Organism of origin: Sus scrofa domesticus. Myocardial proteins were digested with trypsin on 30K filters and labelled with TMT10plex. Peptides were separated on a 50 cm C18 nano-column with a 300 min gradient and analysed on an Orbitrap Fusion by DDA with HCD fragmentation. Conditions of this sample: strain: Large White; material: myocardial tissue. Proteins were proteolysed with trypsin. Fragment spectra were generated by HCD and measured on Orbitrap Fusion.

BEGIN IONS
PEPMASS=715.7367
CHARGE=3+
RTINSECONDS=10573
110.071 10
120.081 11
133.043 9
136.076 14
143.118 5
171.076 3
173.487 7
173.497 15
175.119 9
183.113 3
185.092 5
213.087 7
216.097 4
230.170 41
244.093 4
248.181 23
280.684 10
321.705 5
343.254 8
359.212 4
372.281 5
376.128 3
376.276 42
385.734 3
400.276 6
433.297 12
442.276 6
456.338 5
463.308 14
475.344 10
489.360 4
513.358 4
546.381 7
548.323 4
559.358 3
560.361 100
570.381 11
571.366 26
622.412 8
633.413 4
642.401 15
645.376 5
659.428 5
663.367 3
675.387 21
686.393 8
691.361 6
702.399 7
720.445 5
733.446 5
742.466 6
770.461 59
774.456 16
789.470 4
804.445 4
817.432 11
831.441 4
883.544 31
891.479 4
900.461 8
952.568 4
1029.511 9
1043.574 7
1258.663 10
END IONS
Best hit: [TMT6plex]-LLDAQLC[Carbamidomethyl]TGGIVDPSK[TMT6plex]
Probability: 99%
Elemental formula: C88[13C]8H163N21[15N]2O29S
Calculated monoisotopic mass: 2144.1917 Da
Precursor mass error: -1.6 ppm
Neutral mass: 2144.188 Da
Matched peaks: 376.28 = y1 +K[TMT6plex] | 463.31 = y2 +S | 560.36 = y3 +P | 280.68 = y3(2+) | 675.39 = y4 +D | 774.46 = y5 +V | 343.25 = b1 +[TMT6plex]-L | 456.34 = b2 +L | 571.37 = b3 +D | 642.40 = b4 +A | 770.46 = b5 +Q | 883.54 = b6 +L | 1043.57 = b7 +C[Carbamidomethyl] | 1258.66 = b10 +TGG | 742.47 = a5 | 185.09 = internal-PS | 213.09 = internal-DP | 216.10 = internal-TGG | 376.13 = internal-C[Carbamidomethyl]TGG | 133.04 = Imm-C(cam) | 230.17 = intact tag